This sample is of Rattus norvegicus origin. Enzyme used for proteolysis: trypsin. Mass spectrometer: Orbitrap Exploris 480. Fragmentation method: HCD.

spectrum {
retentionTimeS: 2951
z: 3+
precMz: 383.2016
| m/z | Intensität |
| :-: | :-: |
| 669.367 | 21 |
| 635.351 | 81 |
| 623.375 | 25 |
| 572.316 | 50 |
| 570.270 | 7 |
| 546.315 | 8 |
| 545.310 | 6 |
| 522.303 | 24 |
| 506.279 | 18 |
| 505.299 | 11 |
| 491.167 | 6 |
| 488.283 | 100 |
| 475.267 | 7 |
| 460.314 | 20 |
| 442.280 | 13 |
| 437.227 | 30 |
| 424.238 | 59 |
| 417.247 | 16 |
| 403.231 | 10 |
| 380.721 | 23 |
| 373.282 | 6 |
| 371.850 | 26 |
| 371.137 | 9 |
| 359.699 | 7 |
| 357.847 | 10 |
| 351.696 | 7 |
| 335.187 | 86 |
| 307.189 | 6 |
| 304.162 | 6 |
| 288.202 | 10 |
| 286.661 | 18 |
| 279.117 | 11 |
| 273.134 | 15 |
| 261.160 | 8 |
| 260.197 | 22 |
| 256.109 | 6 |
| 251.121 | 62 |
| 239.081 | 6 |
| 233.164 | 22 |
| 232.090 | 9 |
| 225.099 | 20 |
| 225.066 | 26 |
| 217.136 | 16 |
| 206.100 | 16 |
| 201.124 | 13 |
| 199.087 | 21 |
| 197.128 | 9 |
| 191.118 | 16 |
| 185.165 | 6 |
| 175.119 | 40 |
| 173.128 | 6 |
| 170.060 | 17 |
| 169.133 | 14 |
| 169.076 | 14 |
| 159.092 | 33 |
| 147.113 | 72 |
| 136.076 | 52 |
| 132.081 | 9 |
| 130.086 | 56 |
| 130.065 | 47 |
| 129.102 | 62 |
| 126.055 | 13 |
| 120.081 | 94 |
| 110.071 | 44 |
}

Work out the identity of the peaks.
m/z 110.071: immonium H
m/z 129.102: y1-H2O
m/z 130.086: y1-NH3
m/z 136.076: immonium Y
m/z 147.113: y1
m/z 159.092: immonium W
m/z 260.197: y2
m/z 273.134: a2
m/z 371.137: b3-NH3
m/z 373.282: y3
m/z 380.721: y6(2+)
m/z 424.238: y7(2+)
m/z 460.314: y4
m/z 623.375: y5

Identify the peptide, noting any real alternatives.
NWSHYSLLK
Conf.: 99%

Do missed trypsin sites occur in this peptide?
It has none.

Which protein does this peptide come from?
Phosphatidate cytidylyltransferase, mitochondrial (Tamm41, D3ZKT0), residues 69 to 77.

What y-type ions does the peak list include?
y1, y2, y3, y4, y5, y6 and y7.